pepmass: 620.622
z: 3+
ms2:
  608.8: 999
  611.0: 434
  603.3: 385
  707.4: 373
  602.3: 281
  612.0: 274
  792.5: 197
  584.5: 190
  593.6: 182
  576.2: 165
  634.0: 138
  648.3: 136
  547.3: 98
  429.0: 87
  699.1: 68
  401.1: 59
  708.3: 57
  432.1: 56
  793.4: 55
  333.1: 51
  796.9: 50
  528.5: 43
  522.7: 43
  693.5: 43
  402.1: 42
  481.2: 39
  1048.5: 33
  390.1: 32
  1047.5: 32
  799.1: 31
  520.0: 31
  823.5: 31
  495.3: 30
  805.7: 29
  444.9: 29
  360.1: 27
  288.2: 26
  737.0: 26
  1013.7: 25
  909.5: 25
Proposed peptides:
  EFGIM[Oxidation]VKDEM[Oxidation]TDVTGR [99%]
Modified residues: oxidation on M5 and oxidation on M10
Monoisotopic mass: 1858.8441 Da
Share of listed intensity explained: 31%
Cleavages seen: 8 of 15
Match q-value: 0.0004
Source protein: Protein argonaute-2 (AGO2, Q9UKV8)
Stretches of unproven order: E1-F2, G3-I4, K7-M10, T14-R16
Identified fragments: 333.1 (y3), 429.0 (b4-H2O), 432.1 (y4), 547.3 (y5), 576.2 (b5-H2O), 584.5 (y10++), 634.0 (y11++), 648.3 (y6), 707.4 (y12++), 792.5 (y14++), 1047.5 (b9-H2O)

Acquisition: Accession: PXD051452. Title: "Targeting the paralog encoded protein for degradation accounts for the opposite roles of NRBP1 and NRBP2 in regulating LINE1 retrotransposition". The biological material was derived from Homo sapiens. CHAPS lysis, anti-NRBP1/2 or IgG immunoprecipitation on Protein G Dynabeads, 4–12% Bis-Tris gel, in-gel trypsin digestion; nanoLC C18 on LTQ Orbitrap XL (TOP5) or Orbitrap Elite (TOP25), data-dependent acquisition. The sample: strain: MCF-7; material: cells; extract: immunoprecipitate, in-gel trypsin digest. Digestion of the proteins employed trypsin. Fragments were measured at unit resolution, so match them within 0.5 m/z.